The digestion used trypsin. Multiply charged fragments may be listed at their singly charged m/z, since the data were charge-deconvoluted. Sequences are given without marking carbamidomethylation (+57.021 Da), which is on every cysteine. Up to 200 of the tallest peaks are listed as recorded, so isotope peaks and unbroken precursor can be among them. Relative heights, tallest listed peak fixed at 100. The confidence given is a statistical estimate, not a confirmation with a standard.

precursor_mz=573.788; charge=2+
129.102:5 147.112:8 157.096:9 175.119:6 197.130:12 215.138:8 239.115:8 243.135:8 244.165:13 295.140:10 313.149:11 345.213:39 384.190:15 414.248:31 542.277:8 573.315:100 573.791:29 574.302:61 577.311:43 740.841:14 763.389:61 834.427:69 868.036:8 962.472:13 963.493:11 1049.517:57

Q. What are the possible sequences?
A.
1) PSQAWYPAAR - 99%

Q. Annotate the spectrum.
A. 834.43 -> y7 | 763.39 -> y6 | 1049.52 -> y9 | 577.31 -> y5 | 414.25 -> y4 | 573.79 -> precursor^2 | 384.19 -> b4 | 313.15 -> b3 | 295.14 -> b3-H2O | 157.10 -> a2 | 175.12 -> y1

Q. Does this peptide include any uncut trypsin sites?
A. Missed sites: 0.

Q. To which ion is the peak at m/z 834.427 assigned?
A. m/z 834.427 = y7; the last 7 residues (AWYPAAR), charge 1+.

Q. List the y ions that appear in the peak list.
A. y1, y4, y5, y6, y7 and y9.